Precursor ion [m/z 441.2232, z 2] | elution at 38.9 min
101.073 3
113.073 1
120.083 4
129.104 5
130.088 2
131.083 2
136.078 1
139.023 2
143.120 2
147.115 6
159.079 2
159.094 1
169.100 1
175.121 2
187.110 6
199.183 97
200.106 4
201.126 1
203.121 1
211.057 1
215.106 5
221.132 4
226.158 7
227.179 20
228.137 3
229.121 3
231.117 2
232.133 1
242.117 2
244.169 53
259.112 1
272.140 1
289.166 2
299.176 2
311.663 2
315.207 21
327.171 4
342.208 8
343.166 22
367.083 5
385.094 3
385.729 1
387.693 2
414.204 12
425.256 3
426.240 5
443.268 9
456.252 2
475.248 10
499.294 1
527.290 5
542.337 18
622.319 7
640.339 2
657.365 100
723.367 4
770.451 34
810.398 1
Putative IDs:
1. ASTFWNR (confidence 0.90)
Calculated monoisotopic mass: 880.4192 Da
Intensity explained: 8%
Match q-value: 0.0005
Organism: Brochothrix thermosphacta
Measured neutral mass: 880.432 Da
Residues the ladder does not order: none
Annotated peaks:
175.121	y_1
289.166	y_2
475.248	y_3
622.319	y_4
311.663	y_4 2+
723.367	y_5
810.398	y_6
159.079	b_2
272.140	y_2-NH3
242.117	b_3-H2O
131.083	a_2
232.133	a_3
120.083	imm F
159.094	imm W

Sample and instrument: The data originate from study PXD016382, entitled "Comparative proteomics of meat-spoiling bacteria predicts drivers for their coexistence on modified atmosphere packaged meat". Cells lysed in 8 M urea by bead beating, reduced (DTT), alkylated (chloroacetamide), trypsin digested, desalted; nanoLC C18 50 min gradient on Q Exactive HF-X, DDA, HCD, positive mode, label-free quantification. Conditions of this sample: material: bacterial cells; medium: meat simulation medium; time: exponential growth phase. The proteins were cleaved with trypsin. These are HCD spectra acquired on Q Exactive HF-X.